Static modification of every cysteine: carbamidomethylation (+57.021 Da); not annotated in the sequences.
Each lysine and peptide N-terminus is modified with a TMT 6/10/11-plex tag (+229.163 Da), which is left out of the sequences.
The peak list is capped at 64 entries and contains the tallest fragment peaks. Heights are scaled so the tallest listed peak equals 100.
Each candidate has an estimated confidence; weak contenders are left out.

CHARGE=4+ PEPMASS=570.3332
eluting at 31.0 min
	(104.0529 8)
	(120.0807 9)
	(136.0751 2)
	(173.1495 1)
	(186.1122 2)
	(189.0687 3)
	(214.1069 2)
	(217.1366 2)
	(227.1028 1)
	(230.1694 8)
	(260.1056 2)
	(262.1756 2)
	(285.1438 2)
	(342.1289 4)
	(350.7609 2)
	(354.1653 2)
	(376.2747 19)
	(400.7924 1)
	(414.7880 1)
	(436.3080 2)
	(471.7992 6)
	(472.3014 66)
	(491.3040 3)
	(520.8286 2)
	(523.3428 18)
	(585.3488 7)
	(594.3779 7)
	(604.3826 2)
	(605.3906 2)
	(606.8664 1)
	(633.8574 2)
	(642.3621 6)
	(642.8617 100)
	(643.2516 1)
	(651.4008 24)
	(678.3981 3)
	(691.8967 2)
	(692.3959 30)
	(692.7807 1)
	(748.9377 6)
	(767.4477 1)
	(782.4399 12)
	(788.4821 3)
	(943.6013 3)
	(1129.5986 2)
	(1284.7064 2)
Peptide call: LKGADPEDVIMGAFK, confident, 99%
PTMs: only the fixed ones
Elemental formula: C95[13C]12H175N20[15N]3O28S
Theoretical neutral mass: 2277.3011 Da
Intensity explained: 88%
Bonds covered: 12 of 14
Stretches of unproven order: L1-K2, G3-A4
Identified fragments:
- imm M, 104.0529
- imm F, 120.0807
- int. MG, 189.0687
- int. PE, 227.1028
- tag ion, 230.1694
- int. MGA, 260.1056
- y2^2+, 262.1756
- int. DPE, 342.1289
- b2^2+, 350.7609
- y1, 376.2747
- b4^2+, 414.7880
- b5^2+, 472.3014
- b6^2+, 520.8286
- y2, 523.3428
- b7^2+, 585.3488
- y3, 594.3779
- b8-18^2+, 633.8574
- b8^2+, 642.8617
- y4, 651.4008
- b9^2+, 692.3959
- b10^2+, 748.9377
- y5, 782.4399
- b5, 943.6013
- b8, 1284.7064

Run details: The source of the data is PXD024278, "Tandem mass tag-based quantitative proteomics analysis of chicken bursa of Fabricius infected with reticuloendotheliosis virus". The sample derives from Gallus gallus. Experimental condition: strain: specific-pathogen-free chicken; material: bursa of Fabricius; fraction: 5. The proteins had been digested by trypsin. These are HCD spectra acquired on Q Exactive Plus.